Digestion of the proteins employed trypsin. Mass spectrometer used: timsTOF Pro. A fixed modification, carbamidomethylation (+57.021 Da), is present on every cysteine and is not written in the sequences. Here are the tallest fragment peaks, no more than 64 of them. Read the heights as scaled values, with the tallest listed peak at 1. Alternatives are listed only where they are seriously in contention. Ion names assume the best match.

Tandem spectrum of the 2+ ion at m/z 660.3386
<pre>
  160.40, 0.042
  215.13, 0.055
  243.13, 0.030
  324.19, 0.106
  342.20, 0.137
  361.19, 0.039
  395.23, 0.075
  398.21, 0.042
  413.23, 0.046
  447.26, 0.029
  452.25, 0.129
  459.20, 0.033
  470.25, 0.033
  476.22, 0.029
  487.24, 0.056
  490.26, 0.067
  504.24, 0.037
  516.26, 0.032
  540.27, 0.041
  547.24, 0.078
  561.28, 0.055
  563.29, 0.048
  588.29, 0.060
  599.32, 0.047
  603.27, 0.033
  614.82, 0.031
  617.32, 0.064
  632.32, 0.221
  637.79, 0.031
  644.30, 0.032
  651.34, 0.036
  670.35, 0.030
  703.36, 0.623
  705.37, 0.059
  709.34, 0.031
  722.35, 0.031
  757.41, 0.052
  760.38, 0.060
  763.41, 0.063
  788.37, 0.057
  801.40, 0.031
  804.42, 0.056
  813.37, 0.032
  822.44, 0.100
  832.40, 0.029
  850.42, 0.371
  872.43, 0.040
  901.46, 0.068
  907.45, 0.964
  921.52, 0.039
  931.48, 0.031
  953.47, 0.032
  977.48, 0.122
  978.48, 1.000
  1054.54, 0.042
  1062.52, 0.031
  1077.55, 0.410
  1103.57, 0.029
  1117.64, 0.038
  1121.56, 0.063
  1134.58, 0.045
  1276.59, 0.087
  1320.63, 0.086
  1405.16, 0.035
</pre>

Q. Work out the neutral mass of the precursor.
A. In daltons, 1318.663, from (m/z − 1.00728) × 2.

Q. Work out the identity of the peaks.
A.
490.26 → y4
561.28 → y5 +A
632.32 → y6 +A
703.36 → y7 +A
850.42 → y8 +F
907.45 → y9 +G
978.48 → y10 +A
1077.55 → y11 +V
243.13 → b2 +EL
342.20 → b3 +V
413.23 → b4 +A
470.25 → b5 +G
617.32 → b6 +F
832.40 → y8-H2O
324.19 → b3-H2O
395.23 → b4-H2O
452.25 → b5-H2O
599.32 → b6-H2O
670.35 → b7-H2O
651.34 → prec-H2O^2+

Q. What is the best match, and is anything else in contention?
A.
* ELVAGFAAAEVDK - secure

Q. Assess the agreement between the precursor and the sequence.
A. We calculate m/z 660.3457, so the error is -10.8 ppm.

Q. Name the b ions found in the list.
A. b2, b3, b4, b5 and b6.

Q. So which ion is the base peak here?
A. m/z 978.48 is labelled y10, which refers to the last 10 residues (AGFAAAEVDK), charge 1+.